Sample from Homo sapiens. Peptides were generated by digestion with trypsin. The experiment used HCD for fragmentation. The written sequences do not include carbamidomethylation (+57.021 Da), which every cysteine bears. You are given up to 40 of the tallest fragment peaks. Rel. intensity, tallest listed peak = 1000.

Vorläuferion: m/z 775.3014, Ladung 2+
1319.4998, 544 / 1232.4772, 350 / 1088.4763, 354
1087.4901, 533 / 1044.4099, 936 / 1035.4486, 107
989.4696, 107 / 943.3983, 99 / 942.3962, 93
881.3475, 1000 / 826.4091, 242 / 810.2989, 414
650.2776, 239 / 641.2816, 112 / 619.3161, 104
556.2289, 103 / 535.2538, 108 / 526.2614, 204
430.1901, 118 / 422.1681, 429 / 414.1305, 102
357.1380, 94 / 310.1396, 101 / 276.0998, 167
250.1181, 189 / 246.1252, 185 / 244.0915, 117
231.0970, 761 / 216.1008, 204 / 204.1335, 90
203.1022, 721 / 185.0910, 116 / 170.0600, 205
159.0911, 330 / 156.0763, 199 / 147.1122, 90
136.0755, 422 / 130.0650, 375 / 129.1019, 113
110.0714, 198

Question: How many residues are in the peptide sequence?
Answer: Peptide length = 13 residues.

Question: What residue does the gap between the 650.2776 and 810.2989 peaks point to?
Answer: The step is 160.0213; cysteine (C) with carbamidomethylation has residue mass 160.0306 and matches it.

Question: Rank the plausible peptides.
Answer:
1. TESGMYACDLCDK - high

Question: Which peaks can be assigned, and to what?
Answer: 129.10 = y1-H2O, 136.08 = imm. Y, 147.11 = y1, 203.10 = a2, 231.10 = b2, 276.10 = internal SGM, 357.14 = b4-H2O, 422.17 = y3, 535.25 = y4, 650.28 = y5, 810.30 = y6, 881.35 = y7, 1044.41 = y8, 1232.48 = y10, 1319.50 = y11